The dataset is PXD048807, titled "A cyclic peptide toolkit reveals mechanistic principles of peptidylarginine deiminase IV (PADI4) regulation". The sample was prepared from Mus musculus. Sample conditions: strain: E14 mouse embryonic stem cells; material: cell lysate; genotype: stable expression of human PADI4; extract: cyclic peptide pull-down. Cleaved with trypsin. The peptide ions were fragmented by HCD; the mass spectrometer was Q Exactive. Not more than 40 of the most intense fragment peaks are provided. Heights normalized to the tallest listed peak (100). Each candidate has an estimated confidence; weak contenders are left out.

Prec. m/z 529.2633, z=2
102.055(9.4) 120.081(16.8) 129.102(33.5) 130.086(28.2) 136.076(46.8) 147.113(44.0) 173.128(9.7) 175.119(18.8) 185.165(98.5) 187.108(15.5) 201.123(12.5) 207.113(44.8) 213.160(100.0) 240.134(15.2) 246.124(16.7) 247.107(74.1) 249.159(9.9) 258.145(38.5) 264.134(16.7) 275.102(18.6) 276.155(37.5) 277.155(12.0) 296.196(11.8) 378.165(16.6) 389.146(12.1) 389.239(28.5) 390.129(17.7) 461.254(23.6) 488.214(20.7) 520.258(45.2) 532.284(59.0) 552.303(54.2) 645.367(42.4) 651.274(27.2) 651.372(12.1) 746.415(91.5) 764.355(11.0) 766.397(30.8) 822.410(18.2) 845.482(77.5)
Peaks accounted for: 552.30 y4; 136.08 Imm-Y; 520.26 precursor-H2O++; 147.11 y1; 258.15 y2-H2O; 276.16 y2; 129.10 y1-H2O; 766.40 y6; 389.24 y3; 130.09 y1-NH3; 651.27 b5-H2O; 488.21 b4-H2O; 275.10 b2-NH3; 390.13 b3-NH3; 264.13 a2; 378.17 int(YDV); 651.37 y5; 389.15 b3-H2O; 764.36 b6-H2O; 102.06 Imm-E
Likeliest peptide: QYDVYLEK, probability 0.99
Modified residues: none; Calculated monoisotopic mass: 1056.5128 Da; Precursor mass error: -0.7 ppm; Intensity explained: 42%; Cleavages seen: 6 of 7; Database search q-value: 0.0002; Observed mass: 1056.512 Da
Probable second peptide in the scan: VLVTLAAQSR, charge 2, m/z 529.32; its peaks: 175.12 y1; 213.16 b2; 532.28 y5; 645.37 y6; 746.42 y7; 845.48 y8